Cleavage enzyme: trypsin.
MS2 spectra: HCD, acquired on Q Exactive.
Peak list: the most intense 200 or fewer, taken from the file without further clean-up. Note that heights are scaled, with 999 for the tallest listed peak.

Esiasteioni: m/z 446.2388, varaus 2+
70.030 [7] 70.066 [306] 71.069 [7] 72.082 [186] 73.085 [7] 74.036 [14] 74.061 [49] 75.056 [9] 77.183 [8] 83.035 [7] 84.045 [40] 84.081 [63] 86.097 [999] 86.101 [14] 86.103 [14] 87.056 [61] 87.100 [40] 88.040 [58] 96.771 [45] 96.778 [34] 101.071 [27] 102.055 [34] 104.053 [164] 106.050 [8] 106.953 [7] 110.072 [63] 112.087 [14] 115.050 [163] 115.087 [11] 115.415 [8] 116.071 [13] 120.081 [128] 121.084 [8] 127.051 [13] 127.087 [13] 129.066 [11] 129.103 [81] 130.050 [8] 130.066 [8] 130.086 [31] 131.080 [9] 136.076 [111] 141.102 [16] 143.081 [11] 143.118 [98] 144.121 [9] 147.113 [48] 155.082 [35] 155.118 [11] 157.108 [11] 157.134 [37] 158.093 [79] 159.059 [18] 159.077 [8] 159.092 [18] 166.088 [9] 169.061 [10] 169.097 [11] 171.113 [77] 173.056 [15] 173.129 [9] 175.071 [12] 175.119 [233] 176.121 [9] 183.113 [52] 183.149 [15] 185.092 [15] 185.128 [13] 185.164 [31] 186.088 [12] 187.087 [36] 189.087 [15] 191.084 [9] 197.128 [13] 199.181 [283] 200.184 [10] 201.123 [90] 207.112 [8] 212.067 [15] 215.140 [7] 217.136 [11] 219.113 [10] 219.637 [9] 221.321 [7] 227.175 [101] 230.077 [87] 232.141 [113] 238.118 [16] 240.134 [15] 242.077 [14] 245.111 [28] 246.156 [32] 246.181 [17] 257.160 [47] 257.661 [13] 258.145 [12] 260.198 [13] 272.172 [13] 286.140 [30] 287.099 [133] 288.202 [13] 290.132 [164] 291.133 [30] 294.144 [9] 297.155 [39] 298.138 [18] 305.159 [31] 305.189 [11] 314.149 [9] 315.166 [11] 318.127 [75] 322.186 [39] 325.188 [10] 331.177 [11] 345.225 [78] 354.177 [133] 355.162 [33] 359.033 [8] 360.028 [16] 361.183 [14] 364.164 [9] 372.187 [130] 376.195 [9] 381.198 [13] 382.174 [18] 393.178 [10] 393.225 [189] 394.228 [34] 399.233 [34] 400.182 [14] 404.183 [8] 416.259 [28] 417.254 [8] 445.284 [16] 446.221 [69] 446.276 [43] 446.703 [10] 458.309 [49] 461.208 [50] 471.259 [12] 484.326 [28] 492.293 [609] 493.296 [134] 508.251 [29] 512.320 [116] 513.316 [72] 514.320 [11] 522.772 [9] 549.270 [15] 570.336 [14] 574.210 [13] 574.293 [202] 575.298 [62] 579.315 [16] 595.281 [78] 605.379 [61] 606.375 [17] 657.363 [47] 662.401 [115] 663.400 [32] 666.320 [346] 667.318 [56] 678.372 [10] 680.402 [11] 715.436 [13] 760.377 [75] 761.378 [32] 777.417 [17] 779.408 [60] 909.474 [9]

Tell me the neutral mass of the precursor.
In daltons, 890.463, from (m/z − 1.00728) × 2.

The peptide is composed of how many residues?
9 amino acid residues.

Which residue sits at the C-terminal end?
Arginine, R.

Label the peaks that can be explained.
175.119 = y1; 322.186 = y2; 393.225 = y3; 492.293 = y4; 605.379 = y5; 662.401 = y6; 115.050 = b2; 230.077 = b3; 287.099 = b4; 400.182 = b5; 157.108 = y1-H2O; 158.093 = y1-NH3; 305.159 = y2-NH3; 376.195 = y3-NH3; 212.067 = b3-H2O; 382.174 = b5-H2O; 87.056 = a2; 372.187 = a5; 143.118 = int(GI-CO); 171.113 = int(GI); 173.056 = int(GD); 219.113 = int(AF); 286.140 = int(DGI); 72.082 = immonium V; 86.097 = immonium L/I; 88.040 = immonium D; 112.087 = immonium R-NH3; 120.081 = immonium F; 73.085 = immonium V isotope; 121.084 = immonium F isotope; 144.121 = int(GI-CO) isotope; 176.121 = y1 isotope; 394.228 = y3 isotope; 493.296 = y4 isotope; 663.400 = y6 isotope

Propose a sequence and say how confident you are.
  GGDGIVAFR | 99%

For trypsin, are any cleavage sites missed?
It has none.

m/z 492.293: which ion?
Ion y4 is the peak at m/z 492.293: the last 4 residues (VAFR), charge 1+.